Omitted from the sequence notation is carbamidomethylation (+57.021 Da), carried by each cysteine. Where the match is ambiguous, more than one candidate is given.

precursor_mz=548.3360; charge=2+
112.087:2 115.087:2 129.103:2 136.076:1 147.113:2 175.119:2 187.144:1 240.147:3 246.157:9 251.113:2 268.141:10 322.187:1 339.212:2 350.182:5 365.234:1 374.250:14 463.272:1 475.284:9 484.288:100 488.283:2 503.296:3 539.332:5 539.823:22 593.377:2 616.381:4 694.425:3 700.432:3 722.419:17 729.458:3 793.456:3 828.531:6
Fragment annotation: 147.113 y(1) +K, 374.250 y(3) +AR, 503.296 y(4) +E, 616.381 y(5) +L, 729.458 y(6) +L, 365.234 y(6)^2, 828.531 y(7) +V, 268.141 b(2) +(-17.03)-QR, 593.377 b(5) +VLL, 722.419 b(6) +E, 793.456 b(7) +A, 475.284 b(8)^2 +R, 129.103 y(1)-18, 251.113 b(2)-17, 350.182 b(3)-17, 240.147 a(2), 339.212 a(3), 694.425 a(6), 539.332 prec-18^2, 539.823 prec-17^2, 112.087 imm. R-17
Ranked matches:
1. (-17.03)-QRVLLEARK, 99%
Calculated mass: 1094.6560 Da | Explained intensity: 49% | Backbone bonds with an ion: 7 of 8 | Neutral mass: 1094.657 Da

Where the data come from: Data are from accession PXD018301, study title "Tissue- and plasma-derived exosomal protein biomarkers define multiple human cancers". Species in the dataset: Homo sapiens and Mus musculus. Recorded for this sample: strain: AsPC-1 (pancreatic cancer cell line); material: exosomes from cell culture supernatant; extract: sequential ultracentrifugation, tryptic digest. The proteins had been digested by trypsin. For these spectra the fragmentation method was HCD.